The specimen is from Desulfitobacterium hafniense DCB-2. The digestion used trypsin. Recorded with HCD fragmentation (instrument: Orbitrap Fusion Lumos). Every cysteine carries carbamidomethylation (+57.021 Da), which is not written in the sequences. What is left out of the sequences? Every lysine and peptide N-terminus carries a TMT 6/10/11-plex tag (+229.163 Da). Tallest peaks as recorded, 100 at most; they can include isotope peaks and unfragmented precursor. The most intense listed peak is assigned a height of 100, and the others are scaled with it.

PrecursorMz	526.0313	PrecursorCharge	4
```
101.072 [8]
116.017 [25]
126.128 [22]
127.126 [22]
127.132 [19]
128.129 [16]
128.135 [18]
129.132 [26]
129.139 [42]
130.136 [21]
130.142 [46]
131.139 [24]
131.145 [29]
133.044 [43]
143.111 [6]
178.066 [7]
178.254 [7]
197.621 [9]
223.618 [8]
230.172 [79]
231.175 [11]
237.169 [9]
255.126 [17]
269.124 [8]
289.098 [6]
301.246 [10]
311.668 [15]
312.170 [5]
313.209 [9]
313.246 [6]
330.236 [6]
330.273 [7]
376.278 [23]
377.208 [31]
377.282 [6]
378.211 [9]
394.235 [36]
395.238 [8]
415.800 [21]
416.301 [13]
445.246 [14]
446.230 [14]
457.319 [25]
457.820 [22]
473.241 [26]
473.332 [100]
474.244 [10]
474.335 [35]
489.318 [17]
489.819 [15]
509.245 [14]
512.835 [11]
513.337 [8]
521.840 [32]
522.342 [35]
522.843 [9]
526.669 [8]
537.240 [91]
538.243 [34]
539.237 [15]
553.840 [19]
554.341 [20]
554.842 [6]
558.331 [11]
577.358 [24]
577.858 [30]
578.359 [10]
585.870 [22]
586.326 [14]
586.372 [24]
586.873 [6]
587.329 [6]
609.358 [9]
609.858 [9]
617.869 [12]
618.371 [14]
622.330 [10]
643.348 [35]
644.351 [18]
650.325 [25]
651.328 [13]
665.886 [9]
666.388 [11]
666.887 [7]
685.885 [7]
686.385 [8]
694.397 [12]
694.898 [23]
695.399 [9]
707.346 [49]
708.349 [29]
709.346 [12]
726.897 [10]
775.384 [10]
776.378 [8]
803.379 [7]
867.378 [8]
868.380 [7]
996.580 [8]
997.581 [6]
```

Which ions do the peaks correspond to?
y1 +K 376.278 | y2 +P 473.332 | y2(2+) 237.169 | y3(2+) +K 415.800 | y4(2+) +M[Oxidation] 489.318 | y5(2+) +E 553.840 | y6(2+) +Q 617.869 | b1 +M[Oxidation] 377.208 | b2 +C 537.240 | b3 +L 650.325 | b4 +G 707.346 | b5 +C 867.378 | y4-CH4SO(2+) 457.319 | y5-CH4SO(2+) 521.840 | y6-CH4SO(2+) 585.870 | y6-NH3(2+) 609.358 | b2-CH4SO 473.241 | b3-CH4SO 586.326 | b4-CH4SO 643.348 | b5-CH4SO 803.379 | a2 509.245 | a3 622.330 | immonium Q 101.072 | immonium C(cam) 133.044 | tag ion 230.172 | reporter ion 126.128 | reporter ion 127.126 | reporter ion 127.132 | reporter ion 128.129 | reporter ion 128.135 | reporter ion 129.132 | reporter ion 129.139 | reporter ion 130.136 | reporter ion 130.142 | reporter ion 131.139 | reporter ion 131.145 | tag ion M+1 231.175 | y1 M+1 377.282 | b1 M+1 378.211 | y3(2+) M+1 416.301 | y4-CH4SO(2+) M+1 457.820 | b2-CH4SO M+1 474.244 | y2 M+1 474.335 | y4(2+) M+1 489.819 | y5-CH4SO(2+) M+1 522.342 | y5-CH4SO(2+) M+2 522.843 | b2 M+1 538.243 | y5(2+) M+1 554.341 | y5(2+) M+2 554.842 | y6-CH4SO(2+) M+1 586.372 | y6-CH4SO(2+) M+2 586.873 | b3-CH4SO M+1 587.329 | y6-NH3(2+) M+1 609.858 | y6(2+) M+1 618.371 | b4-CH4SO M+1 644.351 | b3 M+1 651.328 | b4 M+1 708.349 | b5 M+1 868.380

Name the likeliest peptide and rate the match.
M[Oxidation]CLGCQEM[Oxidation]KPK
Confidence: 99%

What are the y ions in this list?
y1, y2, y3, y4, y5 and y6.

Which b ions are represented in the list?
b1, b2, b3, b4 and b5.